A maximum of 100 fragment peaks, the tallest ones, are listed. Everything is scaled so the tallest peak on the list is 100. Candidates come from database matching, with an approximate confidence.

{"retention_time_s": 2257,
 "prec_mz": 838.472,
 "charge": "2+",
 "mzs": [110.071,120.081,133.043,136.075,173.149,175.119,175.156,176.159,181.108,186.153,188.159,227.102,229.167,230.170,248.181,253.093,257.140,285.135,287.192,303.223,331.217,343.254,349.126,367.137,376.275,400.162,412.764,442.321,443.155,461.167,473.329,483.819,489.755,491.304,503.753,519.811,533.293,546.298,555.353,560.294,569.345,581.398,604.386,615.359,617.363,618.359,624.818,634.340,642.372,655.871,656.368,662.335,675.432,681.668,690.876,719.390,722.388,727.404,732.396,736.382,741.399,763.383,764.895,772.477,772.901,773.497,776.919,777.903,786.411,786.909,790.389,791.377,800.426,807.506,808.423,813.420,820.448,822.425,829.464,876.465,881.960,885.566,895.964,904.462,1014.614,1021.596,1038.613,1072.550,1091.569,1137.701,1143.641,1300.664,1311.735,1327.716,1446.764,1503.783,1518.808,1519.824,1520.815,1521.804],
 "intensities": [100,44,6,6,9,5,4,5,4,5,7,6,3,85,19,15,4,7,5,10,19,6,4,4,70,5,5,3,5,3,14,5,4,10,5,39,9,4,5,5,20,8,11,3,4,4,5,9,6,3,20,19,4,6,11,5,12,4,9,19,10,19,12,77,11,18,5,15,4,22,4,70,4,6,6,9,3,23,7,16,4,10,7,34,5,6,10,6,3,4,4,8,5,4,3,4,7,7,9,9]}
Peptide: (+229.16)-TW(+15.99)EEIPALDK(+229.16) (0.90)
Modified residues: a TMT 6/10/11-plex tag on the N-terminus, oxidation on W2 and a TMT 6/10/11-plex tag on K10
Elemental formula: C71[13C]8H124N14[15N]2O23
Calculated monoisotopic mass: 1674.9234 Da
Explained intensity: 41%
Bonds covered: 9 of 9
From protein: Maltose/maltodextrin-binding periplasmic protein (malE, P0AEX9)
Residues: 154-163
Taxon: Escherichia coli
Observed mass: 1674.929 Da
Order taken from the database: none
Identified fragments: 230.170 [intact tag], 303.223 [a1], 331.217 [b1], 376.275 [y1], 443.155 [internal W(+15.99)EE-18], 461.167 [internal W(+15.99)EE], 491.304 [y2], 533.293 [b2], 604.386 [y3], 634.340 [a3], 662.335 [b3], 675.432 [y4], 763.383 [a4], 772.477 [y5], 791.377 [b4], 829.464 [p-18^2], 876.465 [a5], 885.566 [y6], 904.462 [b5], 1014.614 [y7], 1072.550 [b7], 1143.641 [y8], 1300.664 [b9], 1327.716 [y9-18]

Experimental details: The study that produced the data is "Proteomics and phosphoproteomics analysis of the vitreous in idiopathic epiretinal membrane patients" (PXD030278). The biological material was derived from Homo sapiens. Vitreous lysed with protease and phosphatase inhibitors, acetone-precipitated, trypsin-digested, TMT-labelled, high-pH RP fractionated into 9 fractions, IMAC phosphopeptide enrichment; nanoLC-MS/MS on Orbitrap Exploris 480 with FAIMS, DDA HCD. The digesting enzyme was trypsin. Note that the data were acquired on Orbitrap Exploris 480 with HCD fragmentation.